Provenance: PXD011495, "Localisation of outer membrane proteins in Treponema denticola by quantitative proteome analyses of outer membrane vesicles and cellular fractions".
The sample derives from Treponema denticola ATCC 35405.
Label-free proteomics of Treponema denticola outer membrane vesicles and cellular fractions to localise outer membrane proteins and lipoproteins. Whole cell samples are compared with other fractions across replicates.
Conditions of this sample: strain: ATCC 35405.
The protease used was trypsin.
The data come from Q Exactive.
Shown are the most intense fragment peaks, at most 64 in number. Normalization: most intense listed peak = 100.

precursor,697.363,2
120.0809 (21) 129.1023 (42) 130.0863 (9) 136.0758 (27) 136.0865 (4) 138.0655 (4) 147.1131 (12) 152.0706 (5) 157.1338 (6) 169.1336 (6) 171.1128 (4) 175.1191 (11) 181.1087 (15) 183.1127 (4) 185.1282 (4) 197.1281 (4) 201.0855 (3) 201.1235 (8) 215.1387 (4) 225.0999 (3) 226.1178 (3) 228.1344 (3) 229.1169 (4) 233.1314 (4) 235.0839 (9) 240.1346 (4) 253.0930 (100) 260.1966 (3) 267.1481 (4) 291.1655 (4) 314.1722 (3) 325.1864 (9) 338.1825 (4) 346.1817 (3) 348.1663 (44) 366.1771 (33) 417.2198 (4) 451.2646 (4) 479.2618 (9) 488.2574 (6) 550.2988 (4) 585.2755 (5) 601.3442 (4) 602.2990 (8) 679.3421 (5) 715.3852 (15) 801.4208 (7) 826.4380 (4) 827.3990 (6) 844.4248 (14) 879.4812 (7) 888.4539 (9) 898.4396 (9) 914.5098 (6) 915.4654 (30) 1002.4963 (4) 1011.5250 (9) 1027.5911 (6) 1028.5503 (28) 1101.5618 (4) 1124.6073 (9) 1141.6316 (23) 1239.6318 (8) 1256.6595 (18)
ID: HDILAELNAAGRN
Confidence in the match: 99%
Modifications: none
Monoisotopic mass: 1392.7110 Da
Explained intensity: 65%
Bonds covered: 10 of 12
Source protein: Flagellar assembly factor FliW (fliW, Q73K68)
Taxon: Treponema denticola
Labelled peaks: 346.1817 (y3); 417.2198 (y4); 488.2574 (y5); 602.2990 (y6); 715.3852 (y7); 844.4248 (y8); 915.4654 (y9); 1028.5503 (y10); 1141.6316 (y11); 1256.6595 (y12); 253.0930 (b2); 366.1771 (b3); 479.2618 (b4); 550.2988 (b5); 679.3421 (b6); 585.2755 (y6-NH3); 827.3990 (y8-NH3); 898.4396 (y9-NH3); 1011.5250 (y10-NH3); 1124.6073 (y11-NH3); 1239.6318 (y12-NH3); 235.0839 (b2-H2O); 348.1663 (b3-H2O); 888.4539 (b8-H2O); 225.0999 (a2); 338.1825 (a3); 451.2646 (a4); 157.1338 (internal LA-CO); 185.1282 (internal LA); 201.0855 (internal AE); 201.1235 (internal DI-CO); 228.1344 (internal LN); 229.1169 (internal DI); 314.1722 (internal LAE)